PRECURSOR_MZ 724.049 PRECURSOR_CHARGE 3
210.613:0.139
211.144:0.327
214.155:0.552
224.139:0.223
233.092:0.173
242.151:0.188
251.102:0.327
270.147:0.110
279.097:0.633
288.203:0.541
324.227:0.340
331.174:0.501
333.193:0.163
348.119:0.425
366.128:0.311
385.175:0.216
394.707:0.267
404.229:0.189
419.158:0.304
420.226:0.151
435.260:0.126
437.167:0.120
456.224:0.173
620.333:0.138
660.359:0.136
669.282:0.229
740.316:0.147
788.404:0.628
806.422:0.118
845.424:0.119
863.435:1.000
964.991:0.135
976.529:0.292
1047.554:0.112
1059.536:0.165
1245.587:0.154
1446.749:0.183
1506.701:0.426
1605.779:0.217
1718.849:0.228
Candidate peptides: {"QLPILVSSSADGDQVKEDLR": "90%"}
Molecular formula: C92H156N26O34
Calculated mass: 2169.1277 Da
Explained intensity: 31%
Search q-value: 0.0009
Source protein: Aspartate--tRNA(Asp/Asn) ligase (aspS, B1XNY9)
Location: 109-128
Peak annotations:
210.613:0.139 [unknown]
211.144:0.327 [unknown]
214.155:0.552 [a2]
224.139:0.223 [b2-H2O]
233.092:0.173 [unknown]
242.151:0.188 [b2]
251.102:0.327 [unknown]
270.147:0.110 [unknown]
279.097:0.633 [unknown]
288.203:0.541 [y2]
324.227:0.340 [int. LPI]
331.174:0.501 [unknown]
333.193:0.163 [unknown]
348.119:0.425 [unknown]
366.128:0.311 [unknown]
385.175:0.216 [unknown]
394.707:0.267 [unknown]
404.229:0.189 [unknown]
419.158:0.304 [unknown]
420.226:0.151 [unknown]
435.260:0.126 [b4-NH3]
437.167:0.120 [unknown]
456.224:0.173 [unknown]
620.333:0.138 [unknown]
660.359:0.136 [y5]
669.282:0.229 [unknown]
740.316:0.147 [unknown]
788.404:0.628 [unknown]
806.422:0.118 [unknown]
845.424:0.119 [unknown]
863.435:1.000 [unknown]
964.991:0.135 [y18²⁺]
976.529:0.292 [unknown]
1047.554:0.112 [unknown]
1059.536:0.165 [y9]
1245.587:0.154 [y11]
1446.749:0.183 [unknown]
1506.701:0.426 [y14]
1605.779:0.217 [y15]
1718.849:0.228 [y16]

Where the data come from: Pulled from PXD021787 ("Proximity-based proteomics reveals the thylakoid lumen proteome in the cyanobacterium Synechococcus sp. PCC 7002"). Species listed for the study: Synechococcus sp. and Picosynechococcus sp. PCC 7002. The sample: strain: PCC 7002; material: cells; medium: A+ medium, 37 °C, continuous light; treatment: biotin-phenol 2.5 mM 30 min then H2O2 10 mM 1 min (APEX2 labelling); extract: streptavidin enrichment of biotinylated proteins, on-bead trypsin digest. Protease used: trypsin. Run on Q Exactive HF-X. Fragments with a clear isotope pattern were recalculated as singly charged ions.